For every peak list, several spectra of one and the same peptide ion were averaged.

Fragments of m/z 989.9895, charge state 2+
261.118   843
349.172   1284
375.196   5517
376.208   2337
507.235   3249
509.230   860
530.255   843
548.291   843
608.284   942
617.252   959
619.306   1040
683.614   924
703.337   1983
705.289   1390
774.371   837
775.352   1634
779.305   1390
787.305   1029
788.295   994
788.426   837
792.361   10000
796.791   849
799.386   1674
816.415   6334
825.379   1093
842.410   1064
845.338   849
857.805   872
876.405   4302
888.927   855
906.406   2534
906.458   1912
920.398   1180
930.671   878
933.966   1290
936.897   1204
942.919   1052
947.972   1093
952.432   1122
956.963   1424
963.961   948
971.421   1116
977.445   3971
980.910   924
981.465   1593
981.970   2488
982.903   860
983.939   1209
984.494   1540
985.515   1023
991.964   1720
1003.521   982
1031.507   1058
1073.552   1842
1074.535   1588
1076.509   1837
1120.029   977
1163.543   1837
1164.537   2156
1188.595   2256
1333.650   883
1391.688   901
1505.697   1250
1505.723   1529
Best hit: NLFVDGGISVANPSTGTSKD
Estimated confidence: 99%
Other candidates: none close
Modified residues: none
Elemental formula: C84H135N23O32
Calculated mass: 1977.9643 Da
Explained intensity: 56%
Backbone bonds with an ion: 13 of 19
Order taken from the database: N1-L2, D5-G6, P13-S14, G16-T17, S18-D20
Assignments: 349.172 = y3 | 375.196 = b3 | 507.235 = y5 | 530.255 = y11-17^2 | 608.284 = y6 | 703.337 = b7 | 775.352 = y8-17 | 788.426 = a8 | 792.361 = y8 | 799.386 = b8-17 | 816.415 = b8 | 876.405 = y18^2 | 906.406 = y9 | 977.445 = y10 | 981.465 = prec-17^2 | 981.970 = prec-17^2 isotope | 984.494 = b10-18 | 1073.552 = b11 | 1076.509 = y11 | 1163.543 = y12 | 1164.537 = y12 isotope | 1333.650 = y14 | 1505.697 = y16

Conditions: This sample is of Zea mays origin. Fragmentation type: CID.